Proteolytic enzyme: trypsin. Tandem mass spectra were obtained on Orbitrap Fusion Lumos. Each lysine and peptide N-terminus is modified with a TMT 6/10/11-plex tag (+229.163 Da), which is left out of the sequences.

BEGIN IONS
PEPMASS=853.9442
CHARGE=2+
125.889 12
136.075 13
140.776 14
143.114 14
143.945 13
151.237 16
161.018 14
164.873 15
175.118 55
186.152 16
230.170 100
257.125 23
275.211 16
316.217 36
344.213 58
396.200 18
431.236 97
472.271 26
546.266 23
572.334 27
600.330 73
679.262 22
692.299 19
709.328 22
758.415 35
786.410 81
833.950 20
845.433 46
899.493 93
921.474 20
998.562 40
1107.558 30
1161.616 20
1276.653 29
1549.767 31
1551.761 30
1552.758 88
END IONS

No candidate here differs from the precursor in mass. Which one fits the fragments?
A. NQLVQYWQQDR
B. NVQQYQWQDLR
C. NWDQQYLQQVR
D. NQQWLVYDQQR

D: NQQWLVYDQQR.

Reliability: firm
Peak labels: imm. Y = 136.075, y1+ = 175.118, intact tag = 230.170, int. QQ = 257.125, a1+ = 316.217, b1+ = 344.213, y3+ = 431.236, b2+ = 472.271, y4+ = 546.266, a3+ = 572.334, b3+ = 600.330, y5-NH3+ = 692.299, y5+ = 709.328, a4+ = 758.415, b4+ = 786.410, precursor-NH3++ = 845.433, b5+ = 899.493, y7+ = 921.474, b6+ = 998.562, y8+ = 1107.558, b7+ = 1161.616, b8+ = 1276.653